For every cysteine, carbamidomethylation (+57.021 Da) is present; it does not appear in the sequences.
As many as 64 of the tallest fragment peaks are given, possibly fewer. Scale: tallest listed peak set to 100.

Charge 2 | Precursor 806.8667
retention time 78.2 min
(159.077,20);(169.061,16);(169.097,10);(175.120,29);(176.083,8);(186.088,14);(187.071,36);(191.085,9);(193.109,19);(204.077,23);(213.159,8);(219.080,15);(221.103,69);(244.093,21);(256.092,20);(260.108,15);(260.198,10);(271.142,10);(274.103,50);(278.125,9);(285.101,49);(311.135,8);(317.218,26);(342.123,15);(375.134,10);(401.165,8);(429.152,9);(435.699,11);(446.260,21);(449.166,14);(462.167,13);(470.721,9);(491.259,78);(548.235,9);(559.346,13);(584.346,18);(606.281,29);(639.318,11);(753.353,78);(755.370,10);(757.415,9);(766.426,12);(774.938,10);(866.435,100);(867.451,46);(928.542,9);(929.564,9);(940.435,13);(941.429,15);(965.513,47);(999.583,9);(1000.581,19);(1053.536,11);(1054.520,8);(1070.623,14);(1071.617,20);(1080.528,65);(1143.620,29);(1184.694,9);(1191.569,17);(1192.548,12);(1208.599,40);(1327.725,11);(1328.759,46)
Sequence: GESMQDVIFN(deam)GSTAR
Match confidence: 99%
Theoretical neutral mass: 1611.7199 Da
Error: -0.6 ppm
Share of listed intensity explained: 50%
Backbone bonds with an ion: 10 of 14
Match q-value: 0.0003
Species: Cupriavidus metallidurans
Order not fixed by the main ion series: G1-E2, G11-A14
Peak identities: a2+ at 159.077, b2-H2O+ at 169.061, y1+ at 175.120, b2+ at 187.071, internal SM-CO at 191.085, internal VI at 213.159, internal SM at 219.080, internal QD at 244.093, b3-H2O+ at 256.092, internal MQ at 260.108, b3+ at 274.103, internal MQD at 375.134, internal SMQD at 462.167, y5+ at 491.259, y6+ at 606.281, y7+ at 753.353, y8+ at 866.435, y9+ at 965.513, y10+ at 1080.528, y11-NH3+ at 1191.569, y11+ at 1208.599

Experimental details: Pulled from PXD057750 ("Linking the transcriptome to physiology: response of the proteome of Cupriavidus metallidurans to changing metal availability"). Sample from Cupriavidus metallidurans CH34. Recorded for this sample: medium: Tris-buffered mineral salt medium with sodium gluconate. Proteins were cut into peptides with trypsin. Tandem mass spectra were obtained on Orbitrap Exploris 480 by means of HCD fragmentation.